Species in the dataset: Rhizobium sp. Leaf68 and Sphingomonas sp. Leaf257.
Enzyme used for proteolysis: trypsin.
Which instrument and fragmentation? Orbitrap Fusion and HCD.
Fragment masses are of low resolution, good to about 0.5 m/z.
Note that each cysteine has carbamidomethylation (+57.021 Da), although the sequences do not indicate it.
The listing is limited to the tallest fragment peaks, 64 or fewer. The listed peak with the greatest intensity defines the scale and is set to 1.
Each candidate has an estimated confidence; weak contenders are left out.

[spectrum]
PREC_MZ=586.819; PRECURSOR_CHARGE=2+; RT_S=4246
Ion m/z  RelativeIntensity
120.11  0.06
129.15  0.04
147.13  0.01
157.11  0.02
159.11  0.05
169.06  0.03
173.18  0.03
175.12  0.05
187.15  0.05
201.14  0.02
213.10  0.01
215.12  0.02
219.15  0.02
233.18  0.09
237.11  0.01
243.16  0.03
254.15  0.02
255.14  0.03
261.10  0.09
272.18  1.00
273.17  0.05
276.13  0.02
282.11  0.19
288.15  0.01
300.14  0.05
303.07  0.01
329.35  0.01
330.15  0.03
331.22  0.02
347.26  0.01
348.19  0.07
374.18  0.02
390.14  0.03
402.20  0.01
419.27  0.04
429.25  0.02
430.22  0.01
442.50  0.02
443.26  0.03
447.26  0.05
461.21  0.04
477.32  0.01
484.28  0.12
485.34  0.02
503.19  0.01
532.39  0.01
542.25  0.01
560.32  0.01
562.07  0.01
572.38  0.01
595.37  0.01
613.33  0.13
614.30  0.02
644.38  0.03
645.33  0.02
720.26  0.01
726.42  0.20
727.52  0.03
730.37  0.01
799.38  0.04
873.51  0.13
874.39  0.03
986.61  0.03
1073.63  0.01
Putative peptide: VSLFIEPDPR (confidence 0.99)
Modified residues: none | Elemental formula: C54H85N13O16 | Calculated mass: 1171.6237 Da | Share of listed intensity explained: 69% | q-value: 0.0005 | Protein: Pyridoxine 5'-phosphate synthase (pdxJ, A0A7Y7QYE7) | Residues: 131-140 | Neutral mass: 1171.623 Da
Fragment matches: imm F at 120.11 | a2 at 159.11 | b2-18 at 169.06 | y1 at 175.12 | b2 at 187.15 | y2-17 at 255.14 | y2 or a3 at 272.18 | b3-18 at 282.11 | b3 at 300.14 | a4 at 419.27 | b4-18 at 429.25 | b4 at 447.26 | y4 at 484.28 | y4+i at 485.34 | y5 at 613.33 | y5+i at 614.30 | y6 at 726.42 | y6+i at 727.52 | y7 at 873.51 | y7+i at 874.39 | y8 at 986.61